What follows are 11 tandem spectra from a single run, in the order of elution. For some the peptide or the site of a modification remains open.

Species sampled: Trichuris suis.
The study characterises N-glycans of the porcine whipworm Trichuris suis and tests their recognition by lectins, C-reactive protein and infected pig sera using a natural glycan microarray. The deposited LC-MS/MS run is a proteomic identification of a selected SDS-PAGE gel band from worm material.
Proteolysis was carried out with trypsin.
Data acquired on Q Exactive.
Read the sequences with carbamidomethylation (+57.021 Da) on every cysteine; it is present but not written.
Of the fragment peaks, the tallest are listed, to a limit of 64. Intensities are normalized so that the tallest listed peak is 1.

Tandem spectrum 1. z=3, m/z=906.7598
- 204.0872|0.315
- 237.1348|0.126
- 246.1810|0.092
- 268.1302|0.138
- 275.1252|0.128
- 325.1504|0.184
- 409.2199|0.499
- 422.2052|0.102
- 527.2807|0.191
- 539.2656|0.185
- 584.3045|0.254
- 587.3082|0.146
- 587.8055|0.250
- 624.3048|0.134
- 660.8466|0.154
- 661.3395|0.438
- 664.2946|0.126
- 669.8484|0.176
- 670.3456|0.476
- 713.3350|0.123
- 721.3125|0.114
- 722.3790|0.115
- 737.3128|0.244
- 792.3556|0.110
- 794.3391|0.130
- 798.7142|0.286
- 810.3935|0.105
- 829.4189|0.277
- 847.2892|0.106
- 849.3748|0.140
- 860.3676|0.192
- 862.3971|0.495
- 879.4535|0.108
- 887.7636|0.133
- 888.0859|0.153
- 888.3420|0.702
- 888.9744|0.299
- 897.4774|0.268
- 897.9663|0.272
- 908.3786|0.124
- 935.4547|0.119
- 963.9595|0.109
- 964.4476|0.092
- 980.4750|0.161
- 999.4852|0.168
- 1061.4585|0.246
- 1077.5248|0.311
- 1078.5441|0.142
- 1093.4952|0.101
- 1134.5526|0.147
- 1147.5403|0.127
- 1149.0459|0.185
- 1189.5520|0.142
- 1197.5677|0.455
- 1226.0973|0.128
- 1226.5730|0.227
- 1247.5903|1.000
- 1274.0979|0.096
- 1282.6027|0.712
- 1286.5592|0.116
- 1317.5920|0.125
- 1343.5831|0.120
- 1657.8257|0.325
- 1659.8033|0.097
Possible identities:
1. GPP[Oxidation]GPP[Oxidation]GEAGPDGPAGKP[Oxidation]GPP[Oxidation]GPEGPPGEK (moderate, 70%)
2. another sequence or form (very low, 30%)
Annotation: y5+ 527.2807 | y6+ 584.3045 | y7+ 713.3350 | y8+ 810.3935 | y10+ 980.4750 | y11+ 1077.5248 | y11++ 539.2656 | y12+ 1134.5526 | y13+ 1247.5903 | y13++ 624.3048 | y18+ 1657.8257 | y18++ 829.4189 | y20++ 935.4547 | y21++ 963.9595 | y22++ 999.4852 | y25++ 1149.0459 | y26++ 1197.5677 | y27++ 1226.0973 | y28++ 1282.6027 | b3+ 268.1302 | b4+ 325.1504 | b5+ 422.2052 | b8+ 721.3125 | b9+ 792.3556 | b10+ 849.3748 | b12+ 1061.4585 | b15+ 1286.5592 | b16+ 1343.5831 | y28-NH3++ 1274.0979

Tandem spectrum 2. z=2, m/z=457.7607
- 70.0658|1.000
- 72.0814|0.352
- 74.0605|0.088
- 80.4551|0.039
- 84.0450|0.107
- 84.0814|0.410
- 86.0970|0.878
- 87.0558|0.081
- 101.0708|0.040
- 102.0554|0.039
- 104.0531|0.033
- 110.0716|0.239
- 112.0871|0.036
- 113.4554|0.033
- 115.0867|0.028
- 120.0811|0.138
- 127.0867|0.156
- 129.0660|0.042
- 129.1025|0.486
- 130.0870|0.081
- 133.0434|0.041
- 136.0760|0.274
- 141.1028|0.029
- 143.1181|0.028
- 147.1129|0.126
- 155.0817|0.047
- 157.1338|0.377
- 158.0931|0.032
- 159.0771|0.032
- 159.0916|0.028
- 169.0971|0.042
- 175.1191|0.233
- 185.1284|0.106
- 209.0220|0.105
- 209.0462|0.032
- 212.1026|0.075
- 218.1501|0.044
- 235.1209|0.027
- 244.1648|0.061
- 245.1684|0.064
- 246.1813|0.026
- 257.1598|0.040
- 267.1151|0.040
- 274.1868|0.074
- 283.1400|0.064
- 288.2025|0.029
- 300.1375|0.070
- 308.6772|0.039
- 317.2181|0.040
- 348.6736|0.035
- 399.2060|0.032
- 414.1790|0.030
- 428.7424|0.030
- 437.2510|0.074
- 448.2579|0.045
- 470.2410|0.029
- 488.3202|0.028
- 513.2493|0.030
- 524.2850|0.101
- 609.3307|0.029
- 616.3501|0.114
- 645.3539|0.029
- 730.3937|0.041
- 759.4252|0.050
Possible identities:
1. AINPAMVAK (moderate, 80%)
2. another sequence or form (very low, 20%)
Annotation: y1+ 147.1129 | y2+ 218.1501 | y3+ 317.2181 | y4+ 448.2579 | y6+ 616.3501 | y6++ 308.6772 | y7+ 730.3937 | b2+ 185.1284 | y1-H2O+ 129.1025 | y1-NH3+ 130.0870 | a2+ 157.1338 | int. PA-CO 141.1028 | int. PA 169.0971 | int. NP 212.1026 | int. NPA 283.1400 | int. PAM 300.1375 | int. PAMV 399.2060 | int. NPAM 414.1790 | int. PAMVA 470.2410 | Imm-P 70.0658 | Imm-V 72.0814 | Imm-K-NH3 84.0814 | Imm-L/I 86.0970 | Imm-N 87.0558 | Imm-M 104.0531

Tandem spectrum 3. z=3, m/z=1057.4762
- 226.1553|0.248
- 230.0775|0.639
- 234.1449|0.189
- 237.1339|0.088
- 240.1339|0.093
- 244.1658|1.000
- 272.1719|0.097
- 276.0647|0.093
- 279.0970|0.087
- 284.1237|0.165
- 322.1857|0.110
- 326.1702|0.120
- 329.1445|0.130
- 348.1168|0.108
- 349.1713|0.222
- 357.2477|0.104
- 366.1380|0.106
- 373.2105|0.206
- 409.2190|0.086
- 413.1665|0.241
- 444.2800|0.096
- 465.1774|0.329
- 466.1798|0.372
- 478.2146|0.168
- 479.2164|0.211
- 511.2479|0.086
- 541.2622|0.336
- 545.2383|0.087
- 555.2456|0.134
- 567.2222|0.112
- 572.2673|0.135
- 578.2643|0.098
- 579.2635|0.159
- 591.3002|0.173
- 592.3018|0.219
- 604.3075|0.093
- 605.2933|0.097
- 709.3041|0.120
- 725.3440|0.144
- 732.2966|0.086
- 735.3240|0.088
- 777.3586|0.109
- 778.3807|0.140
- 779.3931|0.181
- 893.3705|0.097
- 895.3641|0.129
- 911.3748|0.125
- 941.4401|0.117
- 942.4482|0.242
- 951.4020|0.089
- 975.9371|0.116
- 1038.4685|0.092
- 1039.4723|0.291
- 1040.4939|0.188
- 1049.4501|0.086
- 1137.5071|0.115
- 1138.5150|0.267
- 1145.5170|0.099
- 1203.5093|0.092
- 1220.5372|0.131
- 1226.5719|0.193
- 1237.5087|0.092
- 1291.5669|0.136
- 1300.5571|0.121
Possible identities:
1. DNVKDCYPLDGQVDVCHDHGQ[Deamidated]ICSLPK (low, 40%)
2. DNVKDCYPLDGQ[Deamidated]VDVCHDHGQICSLPK (very low, 35%)
3. DNVKDCYPLDGQVDVCHDHGQICSLPK at M+1 (very low, 10%)
4. another sequence or form (very low, 15%)
Annotation under the best match: y2+ 244.1658 | y3+ 357.2477 | y4+ 444.2800 | y5+ 604.3075 | y17++ 975.9371 | y20++ 1138.5150 | b2+ 230.0775 | b3+ 329.1445 | b5+ 572.2673 | b6+ 732.2966 | b7+ 895.3641 | b10+ 1220.5372 | y2-H2O+ 226.1553 | y22-NH3++ 1291.5669 | b5-NH3+ 555.2456 | b10-NH3+ 1203.5093 | int. PLD 326.1702 | int. PLDGQ 511.2479 | int. KDCY 567.2222

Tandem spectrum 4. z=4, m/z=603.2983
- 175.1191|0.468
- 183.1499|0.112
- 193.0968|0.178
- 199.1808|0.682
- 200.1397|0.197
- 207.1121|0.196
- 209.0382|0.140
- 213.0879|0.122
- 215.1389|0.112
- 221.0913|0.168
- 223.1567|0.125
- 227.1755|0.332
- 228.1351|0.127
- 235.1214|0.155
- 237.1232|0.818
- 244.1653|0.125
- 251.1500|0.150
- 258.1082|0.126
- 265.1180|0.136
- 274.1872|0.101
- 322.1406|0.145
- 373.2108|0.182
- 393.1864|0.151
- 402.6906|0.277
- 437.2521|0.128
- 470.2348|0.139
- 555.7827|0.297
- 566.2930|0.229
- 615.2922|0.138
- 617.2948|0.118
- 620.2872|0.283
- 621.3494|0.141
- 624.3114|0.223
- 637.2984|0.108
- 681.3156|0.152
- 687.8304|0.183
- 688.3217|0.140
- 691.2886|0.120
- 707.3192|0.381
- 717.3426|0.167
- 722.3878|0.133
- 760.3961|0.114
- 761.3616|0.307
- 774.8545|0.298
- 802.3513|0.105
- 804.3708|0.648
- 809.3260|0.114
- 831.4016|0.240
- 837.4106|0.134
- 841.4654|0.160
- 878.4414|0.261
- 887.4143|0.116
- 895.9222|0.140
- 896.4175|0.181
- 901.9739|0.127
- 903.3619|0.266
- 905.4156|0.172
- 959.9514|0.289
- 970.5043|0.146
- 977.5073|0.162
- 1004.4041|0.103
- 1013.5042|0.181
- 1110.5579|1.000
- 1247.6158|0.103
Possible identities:
1. ILTYGAELDADHPGFKDEVYR at M+1 (very high, 98%)
Cleavages seen: 13 of 20 | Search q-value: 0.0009
Annotation: y1+ 175.1191 | y3+ 437.2521 | y4+ 566.2930 | y5+ 681.3156 | y8+ 1013.5042 | y9+ 1110.5579 | y9++ 555.7827 | y10+ 1247.6158 | y10++ 624.3114 | y12++ 717.3426 | y13++ 774.8545 | y14++ 831.4016 | y15++ 895.9222 | y17++ 959.9514 | b2+ 227.1755 | y7-NH3++ 470.2348 | y15-NH3++ 887.4143 | a2+ 199.1808 | int. GAE 258.1082 | int. TYG 322.1406 | y15++ 13C 896.4175

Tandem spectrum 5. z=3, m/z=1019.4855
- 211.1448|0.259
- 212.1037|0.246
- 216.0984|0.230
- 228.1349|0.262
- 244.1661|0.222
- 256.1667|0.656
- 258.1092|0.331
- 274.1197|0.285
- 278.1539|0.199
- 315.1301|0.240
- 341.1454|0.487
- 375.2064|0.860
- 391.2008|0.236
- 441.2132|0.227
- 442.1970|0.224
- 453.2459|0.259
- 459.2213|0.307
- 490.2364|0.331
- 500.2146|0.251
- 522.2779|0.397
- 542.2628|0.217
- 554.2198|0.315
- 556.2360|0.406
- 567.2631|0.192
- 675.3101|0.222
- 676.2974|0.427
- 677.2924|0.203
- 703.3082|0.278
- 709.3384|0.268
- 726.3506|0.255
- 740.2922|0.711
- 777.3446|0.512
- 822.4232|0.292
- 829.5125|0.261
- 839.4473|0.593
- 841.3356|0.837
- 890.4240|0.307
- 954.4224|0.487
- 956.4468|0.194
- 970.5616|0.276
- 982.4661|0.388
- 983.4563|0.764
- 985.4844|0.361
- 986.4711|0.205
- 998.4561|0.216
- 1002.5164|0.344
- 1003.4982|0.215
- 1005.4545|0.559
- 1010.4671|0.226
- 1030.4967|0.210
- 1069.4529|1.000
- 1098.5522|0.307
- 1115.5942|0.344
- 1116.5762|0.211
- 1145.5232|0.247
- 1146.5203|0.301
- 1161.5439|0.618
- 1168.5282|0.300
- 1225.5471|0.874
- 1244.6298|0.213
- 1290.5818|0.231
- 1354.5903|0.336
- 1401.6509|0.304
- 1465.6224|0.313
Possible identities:
1. AALMGPANIYIVDGSVQEGVDITGEM[Oxidation]MEK at M+2 (low, 45%)
2. AALMGPANIYIVDGSVQEGVDITGEMM[Oxidation]EK at M+2 (very low, 35%)
3. AALMGPANIYIVDGSVQ[Deamidated]EGVDITGEM[Oxidation]MEK at M+1 (very low, 5%)
Protein match: phosphoenolpyruvate carboxykinase (GTP) (M513_02015, A0A085MIT4) | Position in protein: 49-77
Annotation under the best match: y6+ 740.2922 | y7+ 841.3356 | y8+ 954.4224 | y9+ 1069.4529 | y10+ 1168.5282 | y11+ 1225.5471 | y12+ 1354.5903 | b3+ 256.1667 | b8+ 726.3506 | b9+ 839.4473 | b10+ 1002.5164 | b11+ 1115.5942 | y4-CH4SO+ 490.2364 | y6-CH4SO+ 676.2974 | y7-CH4SO+ 777.3446 | y9-CH4SO+ 1005.4545 | y11-CH4SO+ 1161.5439 | y13-NH3+ 1465.6224 | b8-NH3+ 709.3384 | b9-NH3+ 822.4232 | b10-NH3+ 985.4844 | b11-NH3+ 1098.5522 | int. QEG 315.1301 | int. NIY 391.2008

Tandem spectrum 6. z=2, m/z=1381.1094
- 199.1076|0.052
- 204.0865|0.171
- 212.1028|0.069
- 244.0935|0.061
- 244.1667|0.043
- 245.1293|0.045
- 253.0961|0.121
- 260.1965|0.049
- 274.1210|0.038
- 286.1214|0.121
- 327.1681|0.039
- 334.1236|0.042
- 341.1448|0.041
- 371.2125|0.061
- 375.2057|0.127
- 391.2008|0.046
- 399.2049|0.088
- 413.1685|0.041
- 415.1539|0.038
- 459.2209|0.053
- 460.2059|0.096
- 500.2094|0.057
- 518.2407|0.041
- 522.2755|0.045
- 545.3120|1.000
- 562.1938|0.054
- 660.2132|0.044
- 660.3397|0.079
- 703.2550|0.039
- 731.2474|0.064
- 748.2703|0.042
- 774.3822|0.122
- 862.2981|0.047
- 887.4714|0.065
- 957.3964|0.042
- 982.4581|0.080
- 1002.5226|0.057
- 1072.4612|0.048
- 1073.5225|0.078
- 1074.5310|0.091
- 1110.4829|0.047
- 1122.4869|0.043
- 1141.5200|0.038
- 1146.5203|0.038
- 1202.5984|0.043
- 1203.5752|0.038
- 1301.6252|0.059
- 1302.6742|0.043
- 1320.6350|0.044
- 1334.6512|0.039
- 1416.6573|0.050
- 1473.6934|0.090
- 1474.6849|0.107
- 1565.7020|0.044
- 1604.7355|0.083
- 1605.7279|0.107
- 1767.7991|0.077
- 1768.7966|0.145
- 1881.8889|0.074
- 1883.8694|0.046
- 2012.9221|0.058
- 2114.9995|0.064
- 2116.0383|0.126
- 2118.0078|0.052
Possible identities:
1. WM[Oxidation]NDNAMLYMGDVEWINDPGMIK at M+2 (moderate, 70%)
2. WM[Oxidation]NDNAMLYMGDVEWIN[Deamidated]DPGMIK at M+1 (very low, 25%)
Protein match: Uncharacterized protein (M513_01126, A0A085MKZ7) | Position in protein: 311-333
Annotation under the best match: y2+ 260.1965 | y5+ 545.3120 | y6+ 660.3397 | y7+ 774.3822 | y8+ 887.4714 | y10+ 1202.5984 | y12+ 1416.6573 | y13+ 1473.6934 | y14+ 1604.7355 | y15+ 1767.7991 | b2+ 334.1236 | b6+ 748.2703 | b5-NH3+ 660.2132 | b6-NH3+ 731.2474 | b7-NH3+ 862.2981 | int. PGM 286.1214 | int. PGMI 399.2049 | int. NDNA 415.1539 | y13+ 13C 1474.6849 | y14+ 13C 1605.7279 | y15+ 13C 1768.7966

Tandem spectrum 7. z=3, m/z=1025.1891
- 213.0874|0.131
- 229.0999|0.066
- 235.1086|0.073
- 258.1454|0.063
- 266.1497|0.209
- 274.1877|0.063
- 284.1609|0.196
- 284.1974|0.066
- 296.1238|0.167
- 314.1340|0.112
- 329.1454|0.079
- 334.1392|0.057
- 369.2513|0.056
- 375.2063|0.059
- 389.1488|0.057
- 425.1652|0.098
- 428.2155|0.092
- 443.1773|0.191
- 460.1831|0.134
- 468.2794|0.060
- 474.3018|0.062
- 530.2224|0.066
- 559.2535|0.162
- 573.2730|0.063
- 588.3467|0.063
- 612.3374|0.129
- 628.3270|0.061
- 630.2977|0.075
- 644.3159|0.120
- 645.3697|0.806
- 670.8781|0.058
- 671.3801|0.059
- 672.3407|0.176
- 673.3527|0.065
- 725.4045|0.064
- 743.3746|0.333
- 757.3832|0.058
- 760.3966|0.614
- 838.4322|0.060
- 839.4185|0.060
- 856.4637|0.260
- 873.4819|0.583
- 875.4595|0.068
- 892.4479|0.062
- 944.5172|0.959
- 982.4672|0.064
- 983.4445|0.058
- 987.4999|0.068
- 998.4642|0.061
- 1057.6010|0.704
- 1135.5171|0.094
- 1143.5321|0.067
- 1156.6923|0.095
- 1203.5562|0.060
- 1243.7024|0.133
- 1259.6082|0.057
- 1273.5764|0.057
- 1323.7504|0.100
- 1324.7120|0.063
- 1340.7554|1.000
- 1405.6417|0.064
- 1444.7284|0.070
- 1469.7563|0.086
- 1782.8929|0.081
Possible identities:
1. MGAEAVLALMDTSPDTEPSVIALDGNSIVR at M+1 (very high, 99%)
Cleavages seen: 17 of 29 | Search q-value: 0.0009
Annotation: y2+ 274.1877 | y4+ 474.3018 | y5+ 588.3467 | y6+ 645.3697 | y7+ 760.3966 | y8+ 873.4819 | y9+ 944.5172 | y10+ 1057.6010 | y12+ 1243.7024 | y13+ 1340.7554 | y13++ 670.8781 | b4+ 389.1488 | b5+ 460.1831 | b6+ 559.2535 | b7+ 672.3407 | b8+ 743.3746 | b9+ 856.4637 | b10+ 987.4999 | int. PD 213.0874 | int. PSV-H2O 266.1497 | int. PSV 284.1609 | int. AVL 284.1974 | int. PDT-H2O 296.1238 | int. PDT 314.1340 | int. GAEA 329.1454 | int. PDTE 443.1773 | int. PSVIA 468.2794 | y13++ 13C 671.3801

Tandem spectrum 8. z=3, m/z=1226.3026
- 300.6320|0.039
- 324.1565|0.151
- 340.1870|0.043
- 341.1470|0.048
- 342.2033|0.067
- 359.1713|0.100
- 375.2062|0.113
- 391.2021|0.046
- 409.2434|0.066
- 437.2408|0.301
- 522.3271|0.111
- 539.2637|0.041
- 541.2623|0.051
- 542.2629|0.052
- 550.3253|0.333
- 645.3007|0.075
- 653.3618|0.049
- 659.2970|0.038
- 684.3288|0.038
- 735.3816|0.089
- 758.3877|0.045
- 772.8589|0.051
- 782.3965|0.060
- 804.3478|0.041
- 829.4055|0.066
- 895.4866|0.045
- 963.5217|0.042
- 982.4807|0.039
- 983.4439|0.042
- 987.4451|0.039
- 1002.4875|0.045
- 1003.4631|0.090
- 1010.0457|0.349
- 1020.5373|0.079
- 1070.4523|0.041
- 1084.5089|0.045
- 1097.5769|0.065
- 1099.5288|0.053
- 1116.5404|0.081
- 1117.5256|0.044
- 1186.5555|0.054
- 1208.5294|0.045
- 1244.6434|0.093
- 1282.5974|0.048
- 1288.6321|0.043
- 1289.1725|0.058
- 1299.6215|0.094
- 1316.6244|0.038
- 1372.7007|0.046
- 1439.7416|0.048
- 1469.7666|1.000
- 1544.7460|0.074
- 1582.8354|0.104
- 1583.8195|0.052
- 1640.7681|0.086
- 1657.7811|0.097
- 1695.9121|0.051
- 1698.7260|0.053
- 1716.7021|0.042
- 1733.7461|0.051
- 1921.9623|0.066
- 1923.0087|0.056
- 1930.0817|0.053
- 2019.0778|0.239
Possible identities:
1. NPFPANYAQIAENNLPPELIPQFTTIEYTLTR at M+1 (high, 90%)
Cleavages seen: 15 of 31 | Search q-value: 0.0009
Annotation: y5+ 653.3618 | y6+ 782.3965 | y7+ 895.4866 | y9+ 1097.5769 | y10+ 1244.6434 | y11+ 1372.7007 | y12+ 1469.7666 | y12++ 735.3816 | y13+ 1582.8354 | y14+ 1695.9121 | y17+ 2019.0778 | y17++ 1010.0457 | b3+ 359.1713 | b7+ 804.3478 | b9+ 1003.4631 | b10+ 1116.5404 | b12+ 1316.6244 | b15+ 1657.7811 | b10-NH3+ 1099.5288 | b12-NH3+ 1299.6215 | b15-NH3+ 1640.7681 | a12+ 1288.6321 | int. PPE 324.1565 | int. PEL 340.1870 | int. LPPE 437.2408

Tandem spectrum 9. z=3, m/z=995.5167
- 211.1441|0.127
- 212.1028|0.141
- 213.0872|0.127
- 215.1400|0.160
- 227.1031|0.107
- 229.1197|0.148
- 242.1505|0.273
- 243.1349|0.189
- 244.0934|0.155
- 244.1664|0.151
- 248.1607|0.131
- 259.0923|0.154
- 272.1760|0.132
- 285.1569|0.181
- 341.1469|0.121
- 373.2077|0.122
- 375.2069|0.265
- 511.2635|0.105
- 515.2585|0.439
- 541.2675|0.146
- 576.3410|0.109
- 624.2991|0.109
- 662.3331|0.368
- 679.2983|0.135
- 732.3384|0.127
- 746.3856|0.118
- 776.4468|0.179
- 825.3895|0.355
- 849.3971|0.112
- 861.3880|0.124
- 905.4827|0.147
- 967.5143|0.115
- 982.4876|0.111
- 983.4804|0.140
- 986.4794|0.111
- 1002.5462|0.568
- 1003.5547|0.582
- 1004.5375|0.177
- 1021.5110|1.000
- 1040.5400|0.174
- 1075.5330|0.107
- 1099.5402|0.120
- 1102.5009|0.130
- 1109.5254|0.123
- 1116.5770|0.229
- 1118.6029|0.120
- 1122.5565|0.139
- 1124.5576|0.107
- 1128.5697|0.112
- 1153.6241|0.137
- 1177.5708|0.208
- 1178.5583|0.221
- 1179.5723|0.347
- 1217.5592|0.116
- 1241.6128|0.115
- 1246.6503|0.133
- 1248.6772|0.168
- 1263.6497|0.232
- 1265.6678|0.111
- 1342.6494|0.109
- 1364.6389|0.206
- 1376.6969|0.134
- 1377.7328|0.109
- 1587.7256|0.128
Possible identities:
1. GLAFIQDPDGYWIEIFNPESLNTITK at M+3 (high, 90%)
Cleavages seen: 9 of 25 | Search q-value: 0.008 | Protein match: Lactoylglutathione lyase (M513_01464, A0A085N7N5) | Position in protein: 147-172
Annotation: y2+ 248.1607 | y5+ 576.3410 | y7+ 776.4468 | y8+ 905.4827 | y9+ 1002.5462 | y10+ 1116.5770 | y11+ 1263.6497 | b3+ 242.1505 | b11+ 1177.5708 | y11-NH3+ 1246.6503 | b14-H2O+ 1587.7256 | y9+ 13C 1003.5547

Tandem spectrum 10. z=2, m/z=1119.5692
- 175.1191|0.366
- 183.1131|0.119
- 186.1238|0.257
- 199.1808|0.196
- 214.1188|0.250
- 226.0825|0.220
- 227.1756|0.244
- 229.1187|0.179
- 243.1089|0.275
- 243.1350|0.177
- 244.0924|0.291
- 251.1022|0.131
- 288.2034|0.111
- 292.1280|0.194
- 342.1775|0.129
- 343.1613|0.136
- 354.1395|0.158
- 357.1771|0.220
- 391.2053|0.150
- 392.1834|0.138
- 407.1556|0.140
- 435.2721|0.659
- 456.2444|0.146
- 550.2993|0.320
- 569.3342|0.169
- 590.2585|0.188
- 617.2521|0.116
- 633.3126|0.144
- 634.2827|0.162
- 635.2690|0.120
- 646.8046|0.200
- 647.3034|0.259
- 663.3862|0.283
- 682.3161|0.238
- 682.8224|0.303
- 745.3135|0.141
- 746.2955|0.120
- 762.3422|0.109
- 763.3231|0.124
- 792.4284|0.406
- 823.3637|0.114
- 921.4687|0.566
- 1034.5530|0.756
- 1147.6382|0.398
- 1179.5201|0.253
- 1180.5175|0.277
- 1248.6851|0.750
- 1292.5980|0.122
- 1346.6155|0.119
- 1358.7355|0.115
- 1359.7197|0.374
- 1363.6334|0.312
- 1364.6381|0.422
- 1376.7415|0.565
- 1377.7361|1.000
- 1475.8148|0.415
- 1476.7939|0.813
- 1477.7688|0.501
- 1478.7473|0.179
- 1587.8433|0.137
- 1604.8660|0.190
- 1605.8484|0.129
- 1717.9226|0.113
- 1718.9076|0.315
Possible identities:
1. IDYQNQ[Deamidated]VQTLLEEIDFIR (high, 85%)
2. another sequence or form (very low, 15%)
Cleavages seen: 16 of 17 | Protein match: Intermediate filament tail domain protein (M513_03707, A0A085NGU4) | Position in protein: 269-286
Annotation: y1+ 175.1191 | y2+ 288.2034 | y3+ 435.2721 | y4+ 550.2993 | y5+ 663.3862 | y6+ 792.4284 | y7+ 921.4687 | y8+ 1034.5530 | y9+ 1147.6382 | y10+ 1248.6851 | y11+ 1376.7415 | y12+ 1475.8148 | y13+ 1604.8660 | y14+ 1718.9076 | b2+ 229.1187 | b3+ 392.1834 | b5+ 634.2827 | b6+ 763.3231 | y11-H2O+ 1358.7355 | y11-NH3+ 1359.7197 | b5-NH3+ 617.2521 | b6-H2O+ 745.3135 | b6-NH3+ 746.2955 | int. LL-CO 199.1808 | int. LL 227.1756 | int. QN 243.1089 | int. LE 243.1350 | int. NQ[Deamidated] 244.0924 | int. YQ 292.1280 | int. NQ[Deamidated]V 343.1613 | int. Q[Deamidated]VQ 357.1771 | int. DYQ 407.1556

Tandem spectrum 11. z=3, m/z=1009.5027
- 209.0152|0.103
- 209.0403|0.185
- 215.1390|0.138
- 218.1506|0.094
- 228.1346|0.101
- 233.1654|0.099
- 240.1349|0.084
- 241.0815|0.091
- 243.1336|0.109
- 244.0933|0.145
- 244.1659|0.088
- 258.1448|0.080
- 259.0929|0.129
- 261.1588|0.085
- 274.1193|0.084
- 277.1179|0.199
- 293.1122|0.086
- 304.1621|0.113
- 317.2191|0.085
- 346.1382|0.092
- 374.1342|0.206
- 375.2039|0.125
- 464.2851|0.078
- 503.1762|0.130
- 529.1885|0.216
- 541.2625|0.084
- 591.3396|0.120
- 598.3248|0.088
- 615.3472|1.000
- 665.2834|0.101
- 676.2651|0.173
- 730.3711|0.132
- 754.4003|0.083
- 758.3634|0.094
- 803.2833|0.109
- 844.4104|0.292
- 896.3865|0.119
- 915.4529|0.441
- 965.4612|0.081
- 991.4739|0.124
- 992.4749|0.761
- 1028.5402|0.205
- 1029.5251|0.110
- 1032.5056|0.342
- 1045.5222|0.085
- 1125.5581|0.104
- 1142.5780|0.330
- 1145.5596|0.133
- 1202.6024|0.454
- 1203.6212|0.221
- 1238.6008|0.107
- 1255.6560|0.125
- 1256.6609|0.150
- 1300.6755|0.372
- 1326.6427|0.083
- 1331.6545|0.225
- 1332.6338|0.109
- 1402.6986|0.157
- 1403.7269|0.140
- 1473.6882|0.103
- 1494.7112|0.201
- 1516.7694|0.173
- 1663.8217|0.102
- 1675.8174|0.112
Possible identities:
1. VMETPFARYVTEAAMTLCLSNRHEAK at M+1 (very low, 30%)
2. another sequence or form (moderate, 70%)
Annotation: y2+ 218.1506 | y6+ 754.4003 | y12++ 730.3711 | y19++ 1125.5581 | b7-H2O+ 758.3634 | b8-NH3+ 915.4529 | b23-NH3++ 1331.6545